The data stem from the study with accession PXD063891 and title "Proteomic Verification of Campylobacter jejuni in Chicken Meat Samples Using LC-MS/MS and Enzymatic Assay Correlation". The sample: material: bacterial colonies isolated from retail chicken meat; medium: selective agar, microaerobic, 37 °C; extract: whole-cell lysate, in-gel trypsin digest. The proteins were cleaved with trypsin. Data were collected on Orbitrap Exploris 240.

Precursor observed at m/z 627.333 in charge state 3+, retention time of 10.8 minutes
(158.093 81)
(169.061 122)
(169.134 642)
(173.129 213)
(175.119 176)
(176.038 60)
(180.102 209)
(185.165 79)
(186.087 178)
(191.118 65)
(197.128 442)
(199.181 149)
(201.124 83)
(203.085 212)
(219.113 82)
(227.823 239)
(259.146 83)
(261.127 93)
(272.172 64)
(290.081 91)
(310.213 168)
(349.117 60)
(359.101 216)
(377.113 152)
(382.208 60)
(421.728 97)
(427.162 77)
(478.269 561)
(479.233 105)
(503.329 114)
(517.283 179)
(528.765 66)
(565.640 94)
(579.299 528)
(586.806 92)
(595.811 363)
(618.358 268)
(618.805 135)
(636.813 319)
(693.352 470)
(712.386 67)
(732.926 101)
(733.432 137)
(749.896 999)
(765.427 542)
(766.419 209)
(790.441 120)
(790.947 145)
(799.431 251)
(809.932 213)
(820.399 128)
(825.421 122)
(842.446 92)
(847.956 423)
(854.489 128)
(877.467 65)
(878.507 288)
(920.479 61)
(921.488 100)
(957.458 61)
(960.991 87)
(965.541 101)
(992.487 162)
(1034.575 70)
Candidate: ANPVLIDSDLPIDERGR
Chance of being right: 99%
Close rivals: none
Mods: none | Monoisotopic mass: 1878.9799 Da | Bonds covered: 10 of 16 | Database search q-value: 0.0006 | Residues whose order the peaks leave open: A1-N2, S8-D9, P11-D13, E14-G16
Assigned peaks:
| m/z | ion |
|---|---|
| 175.119 | y1 |
| 517.283 | y4 |
| 259.146 | y4++ |
| 842.446 | y7 |
| 421.728 | y7++ |
| 478.269 | y8++ |
| 579.299 | y10++ |
| 636.813 | y11++ |
| 693.352 | y12++ |
| 749.896 | y13++ |
| 799.431 | y14++ |
| 847.956 | y15++ |
| 565.640 | y15+++ |
| 186.087 | b2 |
| 382.208 | b4 |
| 825.421 | y7-NH3 |
| 169.061 | b2-NH3 |
| 158.093 | a2 |
| 310.213 | int. PVL |